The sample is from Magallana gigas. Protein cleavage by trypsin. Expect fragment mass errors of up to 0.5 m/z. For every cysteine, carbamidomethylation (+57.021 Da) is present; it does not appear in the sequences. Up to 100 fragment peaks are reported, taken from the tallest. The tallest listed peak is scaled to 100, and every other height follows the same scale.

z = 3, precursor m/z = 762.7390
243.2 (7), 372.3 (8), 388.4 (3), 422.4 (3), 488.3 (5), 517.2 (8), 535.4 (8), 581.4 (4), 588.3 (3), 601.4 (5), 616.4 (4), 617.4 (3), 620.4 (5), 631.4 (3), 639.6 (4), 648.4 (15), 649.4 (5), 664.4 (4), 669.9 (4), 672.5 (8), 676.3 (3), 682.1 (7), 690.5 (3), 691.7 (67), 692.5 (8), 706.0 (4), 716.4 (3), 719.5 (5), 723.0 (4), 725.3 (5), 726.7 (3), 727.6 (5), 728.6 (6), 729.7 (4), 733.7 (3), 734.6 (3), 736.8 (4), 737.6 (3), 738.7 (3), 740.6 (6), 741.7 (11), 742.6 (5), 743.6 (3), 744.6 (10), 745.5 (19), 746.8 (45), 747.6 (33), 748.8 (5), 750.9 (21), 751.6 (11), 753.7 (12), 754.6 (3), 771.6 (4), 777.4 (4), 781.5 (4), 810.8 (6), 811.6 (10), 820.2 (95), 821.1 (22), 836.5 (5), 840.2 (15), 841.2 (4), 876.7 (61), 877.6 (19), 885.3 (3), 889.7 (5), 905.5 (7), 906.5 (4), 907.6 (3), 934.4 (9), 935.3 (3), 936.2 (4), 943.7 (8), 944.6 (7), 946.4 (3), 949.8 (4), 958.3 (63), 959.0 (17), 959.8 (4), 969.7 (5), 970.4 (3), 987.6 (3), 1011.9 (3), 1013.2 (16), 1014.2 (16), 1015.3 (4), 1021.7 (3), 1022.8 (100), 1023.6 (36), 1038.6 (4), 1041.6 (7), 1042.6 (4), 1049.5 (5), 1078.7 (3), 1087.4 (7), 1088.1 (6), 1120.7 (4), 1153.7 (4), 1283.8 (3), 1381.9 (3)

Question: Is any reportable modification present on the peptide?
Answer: No, none.

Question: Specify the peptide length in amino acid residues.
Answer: Length: 19 residues.

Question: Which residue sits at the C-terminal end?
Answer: Residue: lysine (K).

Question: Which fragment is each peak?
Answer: y5 (581.4) | y7 +SL (781.5) | y12 (1381.9) | y12^2 (691.7) | y14^2 +EQ (820.2) | y15^2 +L (876.7) | y16^2 +Y (958.3) | y17^2 +E (1022.8) | b2 +LE (243.2) | b3 +E (372.3) | b4 +Y (535.4) | b5 +L (648.4) | b6 +E (777.4) | b7 +Q (905.5) | b12^2 (753.7) | b4-H2O (517.2) | b12-H2O^2 (744.6) | b17-H2O^2 (1013.2) | b5 M+1 (649.4) | b7 M+1 (906.5)

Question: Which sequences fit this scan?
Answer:
1. LEEYLEQPNLLYSLLSHPK (confidence 99%)

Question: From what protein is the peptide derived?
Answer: Putative cytochrome P450 49a1 (CGI_10003892, K1QED5), residues 446 to 464 (not unique: other genes encoding it, 4).

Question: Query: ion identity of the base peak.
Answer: The signal at m/z 1022.8 corresponds to y17^2, namely the last 17 residues (EYLEQPNLLYSLLSHPK), charge 2+.

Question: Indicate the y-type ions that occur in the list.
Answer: y5, y7, y12, y14, y15, y16 and y17.

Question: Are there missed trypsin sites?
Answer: None.